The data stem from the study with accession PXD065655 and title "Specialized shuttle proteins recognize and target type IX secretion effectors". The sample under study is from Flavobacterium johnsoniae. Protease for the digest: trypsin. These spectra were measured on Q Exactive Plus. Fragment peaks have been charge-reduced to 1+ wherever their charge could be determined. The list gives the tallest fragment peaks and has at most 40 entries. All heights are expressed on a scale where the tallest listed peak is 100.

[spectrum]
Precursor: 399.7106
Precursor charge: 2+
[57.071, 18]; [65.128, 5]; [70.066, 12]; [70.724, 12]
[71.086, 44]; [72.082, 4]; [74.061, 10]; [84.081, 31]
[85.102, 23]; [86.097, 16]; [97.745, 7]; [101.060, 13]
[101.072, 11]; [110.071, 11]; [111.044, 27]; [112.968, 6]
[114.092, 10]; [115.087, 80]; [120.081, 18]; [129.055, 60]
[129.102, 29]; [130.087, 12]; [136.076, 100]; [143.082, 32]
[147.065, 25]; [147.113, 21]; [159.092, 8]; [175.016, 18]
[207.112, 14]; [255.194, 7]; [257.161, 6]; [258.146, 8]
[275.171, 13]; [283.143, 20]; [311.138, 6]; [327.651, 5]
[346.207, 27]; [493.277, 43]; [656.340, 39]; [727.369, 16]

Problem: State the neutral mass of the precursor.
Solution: Evaluating 2 × (m/z − 1.00728) gives 797.407 Da.

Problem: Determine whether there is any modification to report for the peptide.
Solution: No, nothing to report.

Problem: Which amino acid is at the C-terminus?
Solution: Lysine, symbol K.

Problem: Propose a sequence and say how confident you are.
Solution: AAYFAQK - secure

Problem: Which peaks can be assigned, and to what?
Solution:
imm. K-NH3: 84.081
imm. Q: 101.072
a2: 115.087
imm. F: 120.081
y1-H2O: 129.102
y1-NH3: 130.087
imm. Y: 136.076
b2: 143.082
y1: 147.113
y2-H2O: 257.161
y2-NH3: 258.146
y2: 275.171
int(YF-CO): 283.143
int(YF): 311.138
y3: 346.207
y4: 493.277
y5: 656.340

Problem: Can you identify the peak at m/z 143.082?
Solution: m/z: 143.082 | Ion: b2 | Description: the first 2 residues (AA), charge 1+

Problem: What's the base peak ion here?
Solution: The identity of the m/z 136.076 peak is imm. Y: the immonium ion of tyrosine.

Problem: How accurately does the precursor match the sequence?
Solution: -0.7 ppm, based on a calculated m/z of 399.7109.